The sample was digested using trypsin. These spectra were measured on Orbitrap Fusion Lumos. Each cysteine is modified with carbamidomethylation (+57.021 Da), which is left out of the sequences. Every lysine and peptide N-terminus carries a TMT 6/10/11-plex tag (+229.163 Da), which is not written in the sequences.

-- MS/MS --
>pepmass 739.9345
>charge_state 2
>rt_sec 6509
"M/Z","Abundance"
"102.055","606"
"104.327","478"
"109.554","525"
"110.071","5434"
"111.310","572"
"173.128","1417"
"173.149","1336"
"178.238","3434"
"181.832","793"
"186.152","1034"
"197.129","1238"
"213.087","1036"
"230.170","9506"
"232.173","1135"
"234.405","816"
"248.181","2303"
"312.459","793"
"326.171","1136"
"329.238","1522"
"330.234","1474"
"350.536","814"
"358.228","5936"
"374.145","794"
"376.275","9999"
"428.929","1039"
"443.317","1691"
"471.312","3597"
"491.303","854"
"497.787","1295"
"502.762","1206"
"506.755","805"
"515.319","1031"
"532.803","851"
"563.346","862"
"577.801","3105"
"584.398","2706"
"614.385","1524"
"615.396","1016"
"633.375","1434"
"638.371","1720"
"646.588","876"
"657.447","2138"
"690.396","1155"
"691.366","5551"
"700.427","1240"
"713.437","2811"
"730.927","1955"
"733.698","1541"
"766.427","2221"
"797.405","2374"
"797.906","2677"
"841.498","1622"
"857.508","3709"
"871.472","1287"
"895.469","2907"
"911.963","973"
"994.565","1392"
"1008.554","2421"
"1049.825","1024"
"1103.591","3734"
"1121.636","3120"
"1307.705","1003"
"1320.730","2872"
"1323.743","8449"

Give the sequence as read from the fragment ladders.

Precursor m/z 739.9345 at 2+ works out to 1477.854 Da neutral mass.

The y ions, taken from the C-terminus, build up from water plus a proton (19.018):
y1 376.275: +357.257 = K(+229.16)
y2 491.303: +115.028 = D
y3 638.371: +147.068 = F
y4 766.427: +128.056 = Q
y5 895.469: +129.042 = E
y6 1008.554: +113.085 = L/I
y7 1121.636: +113.082 = L/I
MH+ - last y ion: 357.23 = Q with the terminal +229.16

Start at 1.007 (a proton) and follow the b series from the N-terminus:
b1 358.228: +357.221 = Q with the terminal +229.16
b2 471.312: +113.084 = L/I
b3 584.398: +113.086 = L/I
b4 713.437: +129.039 = E
b5 841.498: +128.061 = Q
b7 1103.591: +262.093 = tentatively D + F, or M + M, order unknown
Interval from the last b ion to the full peptide (MH+ less H2O): 357.26 = K(+229.16)

Result: QLLEQFDK, 1477.855 Da (calculated). The mass differences alone cannot distinguish L from I.

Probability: 0.99
Peak labels:
y(1): 376.275
tag ion: 230.170
b(1): 358.228
b(7): 1103.591
b(2): 471.312
y(7): 1121.636
y(5): 895.469
b(4): 713.437
b(3): 584.398
y(6): 1008.554
y(4): 766.427
parent-H2O++: 730.927
y(3): 638.371
a(2): 443.317
b(5): 841.498
a(1): 330.234
y(2): 491.303
Imm-E: 102.055